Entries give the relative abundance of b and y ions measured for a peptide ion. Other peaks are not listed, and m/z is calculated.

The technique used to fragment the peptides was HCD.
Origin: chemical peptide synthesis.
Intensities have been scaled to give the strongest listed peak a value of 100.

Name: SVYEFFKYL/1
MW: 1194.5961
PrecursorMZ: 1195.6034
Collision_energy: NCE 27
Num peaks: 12
187.108 2 b2
350.171 6 b3
423.260 31 y3
479.214 30 b4
570.329 20 y4
626.282 37 b5
717.397 13 y5
773.350 28 b6
846.440 6 y6
901.445 17 b7
1009.503 10 y7
1064.509 100 b8

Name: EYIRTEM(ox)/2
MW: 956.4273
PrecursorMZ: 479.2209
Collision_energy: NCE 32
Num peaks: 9
166.053 89 y1
293.113 12 b2
396.144 5 y3
552.245 100 y4
562.298 5 b4
663.346 8 b5
665.329 91 y5
792.389 9 b6
828.392 15 y6

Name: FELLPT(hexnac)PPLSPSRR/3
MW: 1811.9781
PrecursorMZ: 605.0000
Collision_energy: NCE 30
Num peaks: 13
175.119 8 y1
277.118 100 b2
390.202 66 b3
455.267 43 y8++
503.286 6 b4
515.305 1 y4
602.337 3 y5
655.857 73 y10++
712.399 17 y11++
768.941 39 y12++
812.474 2 y7
833.462 7 y13++
909.526 11 y8

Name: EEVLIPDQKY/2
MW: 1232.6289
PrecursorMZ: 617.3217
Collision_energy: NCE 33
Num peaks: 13
182.081 9 y1
259.092 46 b2
310.176 12 y2
325.661 3 y5++
358.161 39 b3
438.235 15 y3
471.245 14 b4
553.262 7 y4
584.329 1 b5
650.314 100 y5
763.398 24 y6
876.483 7 y7
975.551 6 y8

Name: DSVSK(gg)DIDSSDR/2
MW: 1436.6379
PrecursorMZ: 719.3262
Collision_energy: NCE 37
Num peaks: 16
175.119 34 y1
203.066 20 b2
290.146 3 y2
302.135 4 b3
377.178 8 y3
389.167 4 b4
464.210 71 y4
525.247 7 y8++
568.763 5 y9++
579.237 44 y5
692.321 55 y6
746.332 4 b6
807.348 100 y7
1049.486 23 y8
1136.518 65 y9
1235.586 4 y10

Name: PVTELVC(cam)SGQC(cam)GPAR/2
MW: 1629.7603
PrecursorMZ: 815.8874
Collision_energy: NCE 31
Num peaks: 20
175.119 11 y1
197.128 27 b2
298.176 21 b3
343.209 2 y3
400.230 7 y4
427.219 40 b4
496.705 1 y9++
540.303 27 b5
560.261 11 y5
639.371 11 b6
688.320 4 y6
717.827 1 y13++
745.341 21 y7
832.373 37 y8
992.404 100 y9
1091.472 63 y10
1204.556 30 y11
1333.599 16 y12
1434.646 37 y13
1533.715 4 y14

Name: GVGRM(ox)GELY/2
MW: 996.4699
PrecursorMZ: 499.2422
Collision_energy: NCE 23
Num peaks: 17
157.097 14 b2
182.081 78 y1
214.119 1 b3
295.165 35 y2
352.163 14 b7++
370.220 3 b4
408.705 53 b8++
421.197 9 y7++
470.731 3 y8++
481.229 2 y4
517.255 3 b5
574.277 3 b6
628.265 1 y5
703.319 71 b7
784.366 2 y6
816.403 100 b8
841.387 55 y7

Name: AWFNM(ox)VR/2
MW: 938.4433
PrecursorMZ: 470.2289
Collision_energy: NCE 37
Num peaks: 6
175.119 39 y1
258.124 61 b2
274.187 14 y2
421.223 11 y3
535.266 46 y4
682.334 100 y5

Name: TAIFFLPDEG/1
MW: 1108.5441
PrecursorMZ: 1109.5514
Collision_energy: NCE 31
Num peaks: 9
173.092 12 b2
205.082 3 y2
286.176 46 b3
320.109 7 y3
417.162 100 y4
433.245 56 b4
530.246 27 y5
580.313 39 b5
693.397 7 b6

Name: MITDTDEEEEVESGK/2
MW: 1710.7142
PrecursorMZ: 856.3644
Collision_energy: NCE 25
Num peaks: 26
147.113 4 y1
204.134 11 y2
245.132 91 b2
291.166 36 y3
346.180 30 b3
420.209 43 y4
461.206 20 b4
519.277 21 y5
562.254 16 b5
626.265 7 y11++
648.320 16 y6
677.281 11 b6
734.302 73 y13++
777.362 25 y7
790.844 14 y14++
806.324 7 b7
906.405 30 y8
935.366 7 b8
1035.448 27 y9
1064.409 7 b9
1150.475 50 y10
1193.451 9 b10
1251.522 41 y11
1292.520 9 b11
1366.549 38 y12
1467.597 100 y13

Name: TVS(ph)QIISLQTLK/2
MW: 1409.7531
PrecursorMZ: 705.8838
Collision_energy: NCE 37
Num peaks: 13
147.113 30 y1
201.123 40 b2
260.197 17 y2
361.245 32 y3
368.122 7 b3
489.303 24 y4
496.180 5 b4
602.387 23 y5
609.264 3 b5
689.419 80 y6
802.503 100 y7
915.587 39 y8
1210.644 4 y10

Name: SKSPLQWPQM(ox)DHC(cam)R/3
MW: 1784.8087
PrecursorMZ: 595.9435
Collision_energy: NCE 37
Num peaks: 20
175.119 21 y1
216.134 78 b2
236.608 5 y3++
303.166 35 b3
321.184 3 b6++
335.150 16 y2
400.219 3 b4
431.668 3 y6++
472.209 86 y3
480.195 49 y7++
513.303 3 b5
573.234 8 y8++
587.235 21 y4
641.362 13 b6
734.271 16 y5
827.441 5 b7
862.329 13 y6
959.382 100 y7
1145.462 21 y8
1273.520 3 y9

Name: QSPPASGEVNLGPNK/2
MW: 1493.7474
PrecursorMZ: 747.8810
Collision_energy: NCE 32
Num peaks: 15
147.113 1 y1
216.098 2 b2
313.151 2 b3
358.208 4 y3
415.230 7 y4
528.314 2 y5
591.809 10 y12++
640.336 100 y13++
642.357 2 y6
741.425 2 y7
927.489 5 y9
1014.521 8 y10
1085.559 4 y11
1182.611 11 y12
1279.664 8 y13